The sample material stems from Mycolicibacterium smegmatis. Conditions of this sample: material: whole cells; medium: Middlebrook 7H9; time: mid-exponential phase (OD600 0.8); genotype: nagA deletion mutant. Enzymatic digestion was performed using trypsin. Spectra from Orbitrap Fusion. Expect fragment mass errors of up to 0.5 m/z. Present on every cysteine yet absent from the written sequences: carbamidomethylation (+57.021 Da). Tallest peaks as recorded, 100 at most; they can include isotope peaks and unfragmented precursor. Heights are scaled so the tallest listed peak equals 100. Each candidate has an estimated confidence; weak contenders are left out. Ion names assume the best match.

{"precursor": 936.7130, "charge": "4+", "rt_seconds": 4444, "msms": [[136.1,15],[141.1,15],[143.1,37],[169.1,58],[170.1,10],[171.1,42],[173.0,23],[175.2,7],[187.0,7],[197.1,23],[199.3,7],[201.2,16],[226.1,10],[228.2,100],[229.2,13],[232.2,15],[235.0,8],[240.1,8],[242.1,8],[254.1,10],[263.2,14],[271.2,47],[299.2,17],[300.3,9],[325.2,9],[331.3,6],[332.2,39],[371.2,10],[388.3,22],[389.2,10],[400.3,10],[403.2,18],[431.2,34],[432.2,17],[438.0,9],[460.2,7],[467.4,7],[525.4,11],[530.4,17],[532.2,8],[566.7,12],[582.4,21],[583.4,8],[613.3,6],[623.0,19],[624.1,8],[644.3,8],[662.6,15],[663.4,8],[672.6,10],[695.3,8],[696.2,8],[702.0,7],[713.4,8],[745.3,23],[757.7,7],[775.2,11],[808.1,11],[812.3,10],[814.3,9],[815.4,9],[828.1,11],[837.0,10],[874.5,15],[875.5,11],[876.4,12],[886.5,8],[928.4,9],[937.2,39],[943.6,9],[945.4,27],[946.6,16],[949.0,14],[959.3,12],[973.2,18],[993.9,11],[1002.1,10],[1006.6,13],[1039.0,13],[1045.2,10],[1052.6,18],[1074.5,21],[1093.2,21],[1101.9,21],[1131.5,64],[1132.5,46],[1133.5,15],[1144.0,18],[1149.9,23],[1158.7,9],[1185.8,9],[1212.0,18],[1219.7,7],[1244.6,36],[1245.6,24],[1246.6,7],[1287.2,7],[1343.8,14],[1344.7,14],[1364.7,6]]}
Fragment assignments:
y1 +R: 175.2
y2 +G: 232.2
y3 +V: 331.3
y4 +G: 388.3
y5 +H: 525.4
y5++: 263.2
y6 +G: 582.4
y7 +Y: 745.3
y8 +E: 874.5
y9 +A: 945.4
y10 +E: 1074.5
y11 +G: 1131.5
y12 +I: 1244.6
y12++: 623.0
y13 +V: 1343.8
y13++: 672.6
y16++ +ATV: 808.1
y26++: 1364.7
b2 +GL: 171.1
b3 +G: 228.2
b4 +A: 299.2
b6 +PA: 467.4
y4-NH3: 371.2
b7-NH3: 613.3
a2: 143.1
a4: 271.2
Imm-Y: 136.1
y6 M+1: 583.4
y8 M+1: 875.5
y9 M+1: 946.6
y11 M+1: 1132.5
y12 M+1: 1245.6
y13 M+1: 1344.7
Best candidate: GLGAPAYVVTSTGPDHDKEFSATVVIGEAEYGHGVGR, probability 0.99
Modifications: none
Theoretical neutral mass: 3742.8227 Da
Matched intensity: 45%
Bonds covered: 19 of 36
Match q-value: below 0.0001
Protein: Ribonuclease 3 (rnc, A0QV20)
Protein's organism: Mycolicibacterium smegmatis
Observed mass: 3742.823 Da